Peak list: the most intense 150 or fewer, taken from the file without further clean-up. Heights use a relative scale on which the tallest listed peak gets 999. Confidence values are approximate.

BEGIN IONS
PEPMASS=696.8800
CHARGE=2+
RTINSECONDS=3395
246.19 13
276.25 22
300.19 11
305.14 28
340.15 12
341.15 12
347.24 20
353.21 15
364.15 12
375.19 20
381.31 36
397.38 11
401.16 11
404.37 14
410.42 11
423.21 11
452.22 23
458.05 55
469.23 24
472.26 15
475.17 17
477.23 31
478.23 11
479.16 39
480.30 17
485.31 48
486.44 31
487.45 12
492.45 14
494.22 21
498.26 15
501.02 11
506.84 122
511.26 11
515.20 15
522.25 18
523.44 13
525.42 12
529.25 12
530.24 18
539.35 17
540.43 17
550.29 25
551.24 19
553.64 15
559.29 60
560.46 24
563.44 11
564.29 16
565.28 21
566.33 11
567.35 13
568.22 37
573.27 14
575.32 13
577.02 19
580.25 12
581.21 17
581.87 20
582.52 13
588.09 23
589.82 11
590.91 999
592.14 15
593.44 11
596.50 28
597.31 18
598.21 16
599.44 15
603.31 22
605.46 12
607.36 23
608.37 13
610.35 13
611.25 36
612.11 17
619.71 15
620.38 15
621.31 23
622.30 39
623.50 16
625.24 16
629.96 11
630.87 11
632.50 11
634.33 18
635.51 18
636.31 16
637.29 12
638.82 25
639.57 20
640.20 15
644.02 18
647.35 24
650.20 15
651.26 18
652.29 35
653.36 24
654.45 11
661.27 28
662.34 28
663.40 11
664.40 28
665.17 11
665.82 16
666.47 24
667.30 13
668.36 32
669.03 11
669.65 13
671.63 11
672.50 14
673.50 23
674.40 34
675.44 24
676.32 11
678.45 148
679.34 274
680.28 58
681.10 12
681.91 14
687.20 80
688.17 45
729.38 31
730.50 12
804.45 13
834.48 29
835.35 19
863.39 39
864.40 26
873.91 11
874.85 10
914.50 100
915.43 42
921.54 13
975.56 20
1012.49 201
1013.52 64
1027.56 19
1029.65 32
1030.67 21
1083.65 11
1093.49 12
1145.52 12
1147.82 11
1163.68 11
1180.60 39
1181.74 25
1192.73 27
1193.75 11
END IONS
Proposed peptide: VLPAPGEGPSLEAR (95%)
Precursor mass error: +3.3 ppm
Matched intensity: 33%
Cleavages seen: 3 of 13
From protein: Saccharopine dehydrogenase NADP binding domain-containing protein (MXAN_4435, Q1D417)
Species: Myxococcus xanthus
Neutral mass: 1391.745 Da
Stretches of unproven order: V1-L2, P3-A4, P5-E7, G8-R14
Fragment ions: [(381.31, "b4+"), (506.84, "y10++"), (590.91, "y12++"), (664.40, "b7+"), (729.38, "y7+"), (730.50, "y7+ isotope"), (1012.49, "y10+"), (1013.52, "y10+ isotope"), (1180.60, "y12+"), (1181.74, "y12+ isotope")]

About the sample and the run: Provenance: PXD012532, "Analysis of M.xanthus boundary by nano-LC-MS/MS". The sample was taken from Myxococcus xanthus DK 1622. Sample details: strain: DK1622; material: colony cells from interaction zone; medium: CTT agar (1.5%); pairing: wild type with wild type (non-boundary); genotype: wild type. Protein digestion was performed with trypsin. Spectra were acquired by CID fragmentation; the instrument was LTQ Orbitrap Velos. MS2 resolution: low (0.5 m/z tolerance).